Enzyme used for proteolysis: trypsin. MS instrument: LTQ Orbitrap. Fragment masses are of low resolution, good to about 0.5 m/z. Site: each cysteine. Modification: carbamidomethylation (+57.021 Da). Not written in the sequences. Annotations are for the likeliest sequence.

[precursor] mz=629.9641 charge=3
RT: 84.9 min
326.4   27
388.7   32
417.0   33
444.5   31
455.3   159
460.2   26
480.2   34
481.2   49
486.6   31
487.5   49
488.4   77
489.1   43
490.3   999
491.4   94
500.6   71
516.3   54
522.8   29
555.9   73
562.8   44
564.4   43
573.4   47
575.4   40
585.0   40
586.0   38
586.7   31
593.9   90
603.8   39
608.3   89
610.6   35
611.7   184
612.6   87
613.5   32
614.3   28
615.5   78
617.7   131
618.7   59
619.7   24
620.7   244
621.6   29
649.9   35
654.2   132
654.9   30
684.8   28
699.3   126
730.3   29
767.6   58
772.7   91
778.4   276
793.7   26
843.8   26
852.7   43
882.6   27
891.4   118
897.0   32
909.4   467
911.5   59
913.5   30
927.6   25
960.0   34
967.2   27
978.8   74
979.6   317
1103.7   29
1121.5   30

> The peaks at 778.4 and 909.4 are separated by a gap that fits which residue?
That is a gap of 131.0, so it matches methionine (M) (residue mass 131.0).

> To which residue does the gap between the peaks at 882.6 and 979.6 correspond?
The observed gap, 97.0, agrees with the residue mass of proline (P), 97.1.

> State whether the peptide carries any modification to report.
Yes, it carries a heavy SILAC label on R14.

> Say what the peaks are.
654.2 = y4, 767.6 = y5, 882.6 = y6, 979.6 = y7, 490.3 = y7²⁺, 555.9 = y8²⁺, 778.4 = b6, 909.4 = b7, 455.3 = b7²⁺, 1121.5 = b9, 617.7 = b10²⁺, 699.3 = b11²⁺, 772.7 = b12²⁺, 891.4 = b7-H2O

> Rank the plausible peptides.
1. EHPWEVMPDLYFYR[Label:13C(6)] (0.99)